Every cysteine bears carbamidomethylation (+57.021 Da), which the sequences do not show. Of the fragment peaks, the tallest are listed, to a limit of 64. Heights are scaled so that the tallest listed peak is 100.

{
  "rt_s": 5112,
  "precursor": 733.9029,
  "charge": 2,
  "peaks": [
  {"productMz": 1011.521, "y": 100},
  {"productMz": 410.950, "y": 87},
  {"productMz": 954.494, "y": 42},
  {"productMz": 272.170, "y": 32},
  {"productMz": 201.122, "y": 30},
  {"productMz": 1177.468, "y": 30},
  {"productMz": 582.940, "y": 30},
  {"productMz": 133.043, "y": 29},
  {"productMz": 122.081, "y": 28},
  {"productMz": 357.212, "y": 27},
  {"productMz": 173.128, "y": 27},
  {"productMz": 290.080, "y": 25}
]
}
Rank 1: VTVGVGPNETIQPR (0.90)
Modified residues: none; Chemical formula: C63H107N19O21; Calculated monoisotopic mass: 1465.7889 Da; Precursor error: +1.6 ppm; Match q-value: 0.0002; Source protein: formate--tetrahydrofolate ligase (THAPSDRAFT_33000, B8BY90); Residues: 246-259; Observed mass: 1465.791 Da; Residues the ladder does not order: V1-T2, V3-G4, G6-T10, I11-Q12, P13-R14
Marked peaks: 272.170 [y2 +PR] | 1011.521 [y9] | 201.122 [b2 +VT] | 357.212 [b4 +VG] | 954.494 [b10] | 173.128 [a2]

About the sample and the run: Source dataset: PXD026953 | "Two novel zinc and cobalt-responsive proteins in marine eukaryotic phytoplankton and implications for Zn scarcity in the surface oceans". Experimental condition: organism: Thalassiosira pseudonana; strain: CCMP1335; material: whole cells; treatment: zinc added (no cobalt); time: log phase; medium: EDTA-buffered trace metal seawater medium. Proteolysis: trypsin. The peptides were measured on Q Exactive.